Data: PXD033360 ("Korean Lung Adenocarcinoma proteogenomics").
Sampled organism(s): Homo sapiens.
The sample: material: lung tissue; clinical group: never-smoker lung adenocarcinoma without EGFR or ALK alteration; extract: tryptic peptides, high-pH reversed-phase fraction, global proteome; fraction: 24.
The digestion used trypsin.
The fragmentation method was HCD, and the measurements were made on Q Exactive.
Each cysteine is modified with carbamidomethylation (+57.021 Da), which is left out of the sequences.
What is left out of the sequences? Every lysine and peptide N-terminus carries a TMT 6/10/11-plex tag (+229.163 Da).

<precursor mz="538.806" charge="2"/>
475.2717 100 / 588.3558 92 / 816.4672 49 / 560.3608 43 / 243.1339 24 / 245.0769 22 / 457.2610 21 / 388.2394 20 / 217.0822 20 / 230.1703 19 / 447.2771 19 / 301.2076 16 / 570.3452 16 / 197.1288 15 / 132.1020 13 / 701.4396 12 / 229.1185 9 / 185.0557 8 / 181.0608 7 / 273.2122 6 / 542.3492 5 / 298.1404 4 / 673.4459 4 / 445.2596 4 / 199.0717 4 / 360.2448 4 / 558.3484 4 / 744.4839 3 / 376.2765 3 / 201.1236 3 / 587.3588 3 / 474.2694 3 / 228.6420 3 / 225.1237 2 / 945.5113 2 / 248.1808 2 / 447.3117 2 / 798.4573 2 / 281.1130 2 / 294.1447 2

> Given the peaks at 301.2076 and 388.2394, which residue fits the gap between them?
The step is 87.0318; serine (S) has residue mass 87.0320 and matches it.

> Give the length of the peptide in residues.
Its length is 8 residues.

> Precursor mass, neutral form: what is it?
Take the m/z, subtract 1.00728, multiply what remains by 2, and you get 1075.597 Da.

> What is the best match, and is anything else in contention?
ASSIIDEL (99%)

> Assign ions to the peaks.
132.1020 (y1 +L), 301.2076 (b1 +A), 388.2394 (b2 +S), 475.2717 (b3 +S), 588.3558 (b4 +I), 701.4396 (b5 +I), 816.4672 (b6 +D), 945.5113 (b7 +E), 243.1339 (y2-H2O), 457.2610 (b3-H2O), 570.3452 (b4-H2O), 798.4573 (b6-H2O), 273.2122 (a1), 360.2448 (a2), 447.2771 (a3), 560.3608 (a4), 673.4459 (a5), 201.1236 (SI internal), 217.0822 (DE-CO internal), 229.1185 (ID internal), 245.0769 (DE internal), 230.1703 (whole tag)

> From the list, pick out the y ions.
y1.